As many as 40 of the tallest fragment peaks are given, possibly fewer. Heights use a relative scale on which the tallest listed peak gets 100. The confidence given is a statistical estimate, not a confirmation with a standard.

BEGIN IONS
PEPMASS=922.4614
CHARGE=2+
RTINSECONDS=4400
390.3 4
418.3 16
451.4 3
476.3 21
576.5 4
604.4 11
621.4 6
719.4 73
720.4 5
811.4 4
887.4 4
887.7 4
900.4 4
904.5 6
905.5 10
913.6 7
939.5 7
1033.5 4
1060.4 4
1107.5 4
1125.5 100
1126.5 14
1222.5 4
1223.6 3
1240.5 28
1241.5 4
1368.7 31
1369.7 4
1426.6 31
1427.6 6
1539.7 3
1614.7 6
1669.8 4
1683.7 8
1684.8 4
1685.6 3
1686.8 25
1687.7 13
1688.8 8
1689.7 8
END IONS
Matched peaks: {"y4": 476.3, "y7": 811.4, "y8": 939.5, "y10": 1125.5, "y11": 1240.5, "y12": 1426.6, "b1": 418.3, "b2": 604.4, "b3": 719.4, "b5": 905.5, "b6": 1033.5, "b9": 1368.7, "b12": 1669.8, "y10-H2O": 1107.5, "y11-H2O": 1222.5, "b5-H2O": 887.4, "b11-NH3": 1539.7, "a1": 390.3, "a2": 576.5, "p-H2O++": 913.6, "b3 isotope": 720.4, "y10 isotope": 1126.5, "y11 isotope": 1241.5, "b9 isotope": 1369.7, "y12 isotope": 1427.6}
Proposed peptides:
#1 [TMTpro]-LWN[Deamidated]GEQGYDSTLR: 0.99
PTMs: a TMTpro tag on the N-terminus and deamidation on N3 | Chemical formula: C75[13C]7H123N19[15N]2O27 | Backbone bonds with an ion: 7 of 12 | Protein's organism: Streptomyces formicae | Measured neutral mass: 1842.908 Da | Residues whose order the peaks leave open: G4-E5, G7-D9, S10-L12

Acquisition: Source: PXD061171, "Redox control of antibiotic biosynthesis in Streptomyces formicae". This one is from Streptomyces formicae. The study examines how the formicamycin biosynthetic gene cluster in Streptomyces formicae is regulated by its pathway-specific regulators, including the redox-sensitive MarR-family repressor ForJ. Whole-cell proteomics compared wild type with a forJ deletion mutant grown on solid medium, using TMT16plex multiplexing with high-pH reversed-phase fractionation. Sample conditions: material: whole-cell biomass; medium: SFM agar; time: 5 days growth. Proteins were proteolysed with trypsin. Instrument: Orbitrap Eclipse; fragmentation: CID. MS2 resolution: low (0.5 m/z tolerance).